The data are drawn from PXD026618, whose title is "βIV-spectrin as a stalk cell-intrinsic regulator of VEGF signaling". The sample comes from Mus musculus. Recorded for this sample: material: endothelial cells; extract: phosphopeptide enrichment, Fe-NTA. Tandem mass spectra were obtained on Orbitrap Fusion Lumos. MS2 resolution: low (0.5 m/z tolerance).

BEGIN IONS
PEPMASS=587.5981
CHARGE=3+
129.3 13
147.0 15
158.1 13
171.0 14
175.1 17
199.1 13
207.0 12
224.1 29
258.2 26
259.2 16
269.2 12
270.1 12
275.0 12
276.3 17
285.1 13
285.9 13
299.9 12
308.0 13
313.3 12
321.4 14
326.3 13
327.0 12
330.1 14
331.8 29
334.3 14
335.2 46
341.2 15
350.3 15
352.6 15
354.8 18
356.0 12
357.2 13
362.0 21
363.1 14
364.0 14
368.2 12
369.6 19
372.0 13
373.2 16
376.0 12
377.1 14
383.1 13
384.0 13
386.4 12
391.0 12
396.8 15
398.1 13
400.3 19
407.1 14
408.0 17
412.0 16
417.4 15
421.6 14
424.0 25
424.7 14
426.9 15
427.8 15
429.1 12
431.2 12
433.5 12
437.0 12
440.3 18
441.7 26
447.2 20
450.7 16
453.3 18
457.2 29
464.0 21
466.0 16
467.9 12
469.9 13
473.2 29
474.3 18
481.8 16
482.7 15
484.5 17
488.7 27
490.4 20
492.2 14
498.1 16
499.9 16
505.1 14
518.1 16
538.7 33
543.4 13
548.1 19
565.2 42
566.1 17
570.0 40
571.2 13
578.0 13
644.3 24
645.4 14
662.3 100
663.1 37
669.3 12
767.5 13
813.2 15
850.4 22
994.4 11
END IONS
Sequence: KRDS(+79.97)EAGSSTPTTSTR
Estimated probability: 0.98
Modifications: phosphorylation on S4
Formula: C65H114N23O32P
Monoisotopic mass: 1759.7738 Da
Precursor error: -0.7 ppm
From protein: SWI/SNF-related matrix-associated actin-dependent regulator of chromatin subfamily A member 4 (Smarca4, Q3TKT4)
Protein's organism: Mus musculus
Observed mass: 1759.772 Da
Order taken from the database: K1-R2, S4-A6, G7-S8, T12-T15
Marked peaks:
y6	662.3
b6-H3PO4 2+	335.2
y5	565.2
y6 isotope	663.1
y6-H2O	644.3
y8	850.4
y4-NH3 or b8-H2O 2+	447.2
b3	400.3
y5 isotope	566.1
y1	175.1
b9-H3PO4 2+	450.7
b9 2+	499.9
b8-H3PO4 2+	407.1
b3-NH3	383.1
b2	285.1
y10	994.4